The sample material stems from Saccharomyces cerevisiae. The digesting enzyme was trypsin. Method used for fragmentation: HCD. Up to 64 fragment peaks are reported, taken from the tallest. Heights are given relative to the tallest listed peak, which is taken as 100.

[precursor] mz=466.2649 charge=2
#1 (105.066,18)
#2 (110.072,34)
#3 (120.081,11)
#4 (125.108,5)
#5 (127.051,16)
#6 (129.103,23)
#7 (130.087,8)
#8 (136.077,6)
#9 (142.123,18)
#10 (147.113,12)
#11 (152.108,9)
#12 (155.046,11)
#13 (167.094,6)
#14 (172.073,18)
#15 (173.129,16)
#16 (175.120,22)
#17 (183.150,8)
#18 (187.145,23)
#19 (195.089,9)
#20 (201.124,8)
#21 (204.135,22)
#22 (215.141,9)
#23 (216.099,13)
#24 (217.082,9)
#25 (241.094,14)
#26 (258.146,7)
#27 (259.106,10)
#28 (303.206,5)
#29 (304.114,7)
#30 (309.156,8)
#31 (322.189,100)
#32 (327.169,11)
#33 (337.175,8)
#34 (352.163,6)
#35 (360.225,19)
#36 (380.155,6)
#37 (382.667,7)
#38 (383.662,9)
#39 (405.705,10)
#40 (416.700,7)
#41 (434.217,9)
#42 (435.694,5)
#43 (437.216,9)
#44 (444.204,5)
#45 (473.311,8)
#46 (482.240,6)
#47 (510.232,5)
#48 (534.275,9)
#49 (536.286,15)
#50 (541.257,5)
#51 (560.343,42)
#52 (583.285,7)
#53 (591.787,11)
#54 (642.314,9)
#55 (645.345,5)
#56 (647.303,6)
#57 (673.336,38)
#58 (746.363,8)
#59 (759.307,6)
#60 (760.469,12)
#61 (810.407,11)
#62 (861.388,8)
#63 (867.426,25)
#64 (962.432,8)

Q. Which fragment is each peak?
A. y6 at 560.343, y1-H2O at 129.103, y2 at 204.135, y4 at 360.225, b2 at 172.073, b3-H2O at 241.094, y1 at 147.113, y8 at 760.469, b2-NH3 at 155.046, b3 at 259.106, y5 at 473.311, y1-NH3 at 130.087, int(SIG) at 258.146, y3 at 303.206

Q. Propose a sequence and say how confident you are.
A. GNSISIGVGK
Chance of being right: 99%
Probable co-eluting peptide: LTDSLGHHVDFR, charge 3, m/z 466.24; its peaks: y1 at 175.120, b2 at 215.141, y2 at 322.189, y3 at 437.216, y4 at 536.286, y6 at 810.407, y7 at 867.426